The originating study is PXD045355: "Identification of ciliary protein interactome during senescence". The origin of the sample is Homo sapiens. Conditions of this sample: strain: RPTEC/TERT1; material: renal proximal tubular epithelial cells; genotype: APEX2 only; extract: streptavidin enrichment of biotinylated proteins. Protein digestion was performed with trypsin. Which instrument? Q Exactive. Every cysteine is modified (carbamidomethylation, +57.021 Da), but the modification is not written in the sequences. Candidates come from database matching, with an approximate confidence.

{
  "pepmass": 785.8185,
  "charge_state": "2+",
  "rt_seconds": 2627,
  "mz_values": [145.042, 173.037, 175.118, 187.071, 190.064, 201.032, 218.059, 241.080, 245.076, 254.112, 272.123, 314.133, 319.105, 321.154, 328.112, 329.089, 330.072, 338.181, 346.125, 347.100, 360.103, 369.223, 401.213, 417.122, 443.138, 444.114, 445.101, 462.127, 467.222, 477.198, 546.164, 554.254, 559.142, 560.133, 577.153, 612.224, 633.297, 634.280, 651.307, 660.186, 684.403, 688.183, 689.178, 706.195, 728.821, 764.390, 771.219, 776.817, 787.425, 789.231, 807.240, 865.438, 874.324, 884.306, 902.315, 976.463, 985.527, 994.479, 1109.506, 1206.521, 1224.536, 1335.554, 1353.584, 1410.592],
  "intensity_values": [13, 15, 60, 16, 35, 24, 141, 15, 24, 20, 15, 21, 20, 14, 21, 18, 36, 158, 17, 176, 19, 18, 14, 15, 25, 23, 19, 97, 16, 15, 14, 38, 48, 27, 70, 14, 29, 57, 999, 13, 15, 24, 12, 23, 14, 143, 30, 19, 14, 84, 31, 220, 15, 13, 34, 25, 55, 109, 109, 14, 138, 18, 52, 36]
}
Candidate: CGEDDETIPSEYR
Chance of being right: 99%
Mods: only the fixed ones; Calculated mass: 1569.6253 Da; Bond coverage: 12 of 12; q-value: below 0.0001; Residues the ladder does not order: none
Assignments:
- 175.118: y1 +R
- 338.181: y2 +Y
- 467.222: y3 +E
- 554.254: y4 +S
- 651.307: y5 +P
- 764.390: y6 +I
- 865.438: y7 +T
- 994.479: y8 +E
- 1109.506: y9 +D
- 1224.536: y10 +D
- 1353.584: y11 +E
- 1410.592: y12 +G
- 218.059: b2 +CG
- 347.100: b3 +E
- 462.127: b4 +D
- 577.153: b5 +D
- 706.195: b6 +E
- 807.240: b7 +T
- 321.154: y2-NH3
- 633.297: y5-H2O
- 634.280: y5-NH3
- 976.463: y8-H2O
- 1206.521: y10-H2O
- 1335.554: y11-H2O
- 329.089: b3-H2O
- 444.114: b4-H2O
- 559.142: b5-H2O
- 688.183: b6-H2O
- 789.231: b7-H2O
- 902.315: b8-H2O
- 190.064: a2
- 319.105: a3
- 776.817: precursor-H2O 2+
- 187.071: internal GE
- 245.076: internal ED
- 314.133: internal PSE
- 328.112: internal DET-H2O
- 346.125: internal DET
- 360.103: internal EDD
- 417.122: internal GEDD
- 477.198: internal PSEY